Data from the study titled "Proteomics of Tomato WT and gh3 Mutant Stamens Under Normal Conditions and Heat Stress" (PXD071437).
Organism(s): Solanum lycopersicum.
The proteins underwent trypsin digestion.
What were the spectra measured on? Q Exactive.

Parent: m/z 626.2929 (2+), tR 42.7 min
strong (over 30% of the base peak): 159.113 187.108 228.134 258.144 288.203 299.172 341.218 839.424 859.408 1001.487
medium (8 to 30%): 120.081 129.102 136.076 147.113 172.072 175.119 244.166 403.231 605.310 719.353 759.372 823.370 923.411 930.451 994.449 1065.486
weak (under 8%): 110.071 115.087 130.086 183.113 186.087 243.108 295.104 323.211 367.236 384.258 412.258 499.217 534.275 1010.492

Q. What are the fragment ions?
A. 175.119: y1 +R, 288.203: y2 +L, 403.231: y3 +D, 534.275: y4 +M, 605.310: y5 +A, 719.353: y6 +N, 923.411: y8 +GM(+15.99), 994.449: y9 +A, 1065.486: y10 +A, 187.108: b2 +SV, 258.144: b3 +A, 859.408: y8-CH4SO, 930.451: y9-CH4SO, 1001.487: y10-CH4SO, 159.113: a2, 299.172: int(VAAG)

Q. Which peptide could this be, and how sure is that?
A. SVAAGM(+15.99)NAMDLR [secure, 99%]

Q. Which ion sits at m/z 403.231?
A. The ion observed at m/z 403.231 is y3. It represents the last 3 residues (DLR), charge 1+.

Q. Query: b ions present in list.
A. b2 and b3.

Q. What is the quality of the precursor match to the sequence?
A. The error is -2.8 ppm, given a calculated m/z of 626.2946.

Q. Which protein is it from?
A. Chaperonin CPN60-2, mitochondrial (LOC101250927, A0A3Q7I956), residues 137 to 148 (other genes whose proteins hold it: 2).